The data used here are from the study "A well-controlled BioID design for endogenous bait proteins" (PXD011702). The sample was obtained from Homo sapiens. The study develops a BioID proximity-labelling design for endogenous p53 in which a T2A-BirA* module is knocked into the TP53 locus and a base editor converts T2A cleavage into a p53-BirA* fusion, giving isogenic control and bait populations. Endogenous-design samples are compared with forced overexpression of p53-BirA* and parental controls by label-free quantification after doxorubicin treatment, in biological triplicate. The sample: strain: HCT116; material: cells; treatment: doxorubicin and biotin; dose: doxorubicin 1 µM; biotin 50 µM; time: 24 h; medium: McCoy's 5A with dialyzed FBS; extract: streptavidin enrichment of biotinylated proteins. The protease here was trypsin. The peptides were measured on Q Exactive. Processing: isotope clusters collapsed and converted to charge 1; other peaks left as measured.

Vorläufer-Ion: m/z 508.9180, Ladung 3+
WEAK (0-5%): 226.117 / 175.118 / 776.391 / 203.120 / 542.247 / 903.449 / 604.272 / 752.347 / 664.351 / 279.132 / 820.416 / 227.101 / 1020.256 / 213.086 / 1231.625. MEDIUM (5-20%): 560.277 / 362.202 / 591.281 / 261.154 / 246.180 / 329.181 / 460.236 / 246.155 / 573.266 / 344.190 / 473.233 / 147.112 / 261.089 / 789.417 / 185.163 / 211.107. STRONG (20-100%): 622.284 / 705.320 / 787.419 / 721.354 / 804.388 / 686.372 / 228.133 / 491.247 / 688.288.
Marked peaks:
| m/z | ion |
|---|---|
| 147.112 | y_1 |
| 261.154 | y_2 |
| 362.202 | y_3 |
| 491.247 | y_4 |
| 622.284 | y_5 |
| 721.354 | y_6 |
| 820.416 | y_7 |
| 460.236 | b_4 |
| 591.281 | b_5 |
| 705.320 | b_6 |
| 804.388 | b_7 |
| 903.449 | b_8 |
| 344.190 | y_3-H2O |
| 473.233 | y_4-H2O |
| 604.272 | y_5-H2O |
| 573.266 | b_5-H2O |
| 688.288 | b_6-NH3 |
| 776.391 | a_7 |
| 261.089 | int(ME) |
Rank 1: KTETMNVVMETNK [0.99]
Modifications: none; Calculated monoisotopic mass: 1523.7324 Da; Mass error: -0.1 ppm; Intensity explained: 65%; Backbone bonds with an ion: 9 of 12; Protein match: Nucleoprotein TPR (TPR, P12270); Residues the ladder does not order: K1-T4